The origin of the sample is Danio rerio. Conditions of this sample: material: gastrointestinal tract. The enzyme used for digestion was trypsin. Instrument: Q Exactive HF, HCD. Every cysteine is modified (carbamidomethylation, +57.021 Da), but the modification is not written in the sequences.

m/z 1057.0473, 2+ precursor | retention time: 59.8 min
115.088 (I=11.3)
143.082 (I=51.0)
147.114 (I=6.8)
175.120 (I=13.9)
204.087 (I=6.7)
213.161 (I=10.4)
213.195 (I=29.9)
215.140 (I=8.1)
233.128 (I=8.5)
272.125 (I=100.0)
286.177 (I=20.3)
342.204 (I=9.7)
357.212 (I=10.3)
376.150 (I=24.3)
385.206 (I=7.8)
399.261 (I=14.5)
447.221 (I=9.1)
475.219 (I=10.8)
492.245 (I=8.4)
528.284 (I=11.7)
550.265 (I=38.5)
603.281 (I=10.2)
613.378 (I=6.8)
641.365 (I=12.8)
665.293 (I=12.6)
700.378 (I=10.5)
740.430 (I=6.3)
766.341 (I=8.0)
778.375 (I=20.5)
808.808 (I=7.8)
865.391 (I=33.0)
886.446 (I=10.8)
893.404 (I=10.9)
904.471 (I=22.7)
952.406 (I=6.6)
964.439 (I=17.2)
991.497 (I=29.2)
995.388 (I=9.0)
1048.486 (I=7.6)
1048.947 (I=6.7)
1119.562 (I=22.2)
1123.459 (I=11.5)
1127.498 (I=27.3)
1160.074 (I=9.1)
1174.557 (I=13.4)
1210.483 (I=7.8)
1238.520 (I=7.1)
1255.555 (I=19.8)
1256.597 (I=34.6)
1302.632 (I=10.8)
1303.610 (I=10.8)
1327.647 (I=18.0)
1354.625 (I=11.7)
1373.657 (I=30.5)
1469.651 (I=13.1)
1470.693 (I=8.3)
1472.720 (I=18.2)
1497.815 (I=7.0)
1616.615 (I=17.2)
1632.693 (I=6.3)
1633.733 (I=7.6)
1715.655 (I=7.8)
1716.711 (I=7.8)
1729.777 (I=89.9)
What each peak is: 147.114: y1 | 213.161: b2 | 342.204: b3 | 528.284: b4 | 641.365: b5 | 700.378: y7 | 740.430: b6 | 886.446: y17++ | 991.497: y19-H2O++ | 1174.557: y12 | 1302.632: y13 | 1373.657: y14 | 1472.720: y15
Assignment: LVEWLVAQCGSAVGRPDAGK, 0.90
Modifications: only the fixed ones
Molecular formula: C92H149N27O28S
Intensity explained: 17%
Bond coverage: 9 of 19
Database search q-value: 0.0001
Organism: Danio rerio
Precursor neutral mass: 2112.080 Da
Order not shown by the fragments: L1-V2, C9-V13, G14-G19